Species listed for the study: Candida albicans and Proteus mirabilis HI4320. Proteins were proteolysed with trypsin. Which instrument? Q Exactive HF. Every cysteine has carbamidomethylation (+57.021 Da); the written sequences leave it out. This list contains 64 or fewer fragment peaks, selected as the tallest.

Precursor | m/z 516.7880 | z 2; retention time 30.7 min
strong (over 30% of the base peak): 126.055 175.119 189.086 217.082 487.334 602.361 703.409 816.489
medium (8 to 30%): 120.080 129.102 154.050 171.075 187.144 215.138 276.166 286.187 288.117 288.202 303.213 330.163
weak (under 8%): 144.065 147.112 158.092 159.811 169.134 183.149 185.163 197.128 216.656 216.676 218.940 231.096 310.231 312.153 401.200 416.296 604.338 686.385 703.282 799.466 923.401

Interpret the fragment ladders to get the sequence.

Precursor record: m/z 516.7880 | charge 2+ | neutral mass 1031.561 Da.

y series, C-terminal end first, starting from the mass of water plus a proton (19.018):
y1 175.119: +156.101 = R
y2 303.213: +128.094 = K
y3 416.296: +113.083 = L/I
y4 487.334: +71.038 = A
y5 602.361: +115.027 = D
y6 703.409: +101.048 = T
y7 816.489: +113.080 = L/I
From: last y ion; to: whole peptide (MH+); difference: 216.08 = a mass that would fit D + T, or E + S

The b-ion series, read from the N-terminus, with a start of 1.007 (one proton):
b2 217.082: +216.075 = a mass that would fit D + T, or E + S
b3 330.163: +113.081 = L/I

These singly charged ions give only part of the sequence: <216.075>LTDALKR. Leu and Ile weigh the same, so both are written L.

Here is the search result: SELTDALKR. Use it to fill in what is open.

216.075: SE, 216.075 by calculation
Whole peptide: calculated 1031.561 Da, measured 1031.561.

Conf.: 0.99
Peaks accounted for: 175.119 y1+; 303.213 y2+; 416.296 y3+; 487.334 y4+; 602.361 y5+; 703.409 y6+; 816.489 y7+; 217.082 b2+; 330.163 b3+; 158.092 y1-NH3+; 286.187 y2-NH3+; 686.385 y6-NH3+; 799.466 y7-NH3+; 312.153 b3-H2O+; 189.086 a2+; 187.144 internal LT-CO; 197.128 internal LT-H2O; 215.138 internal LT; 288.117 internal TDA; 401.200 internal LTDA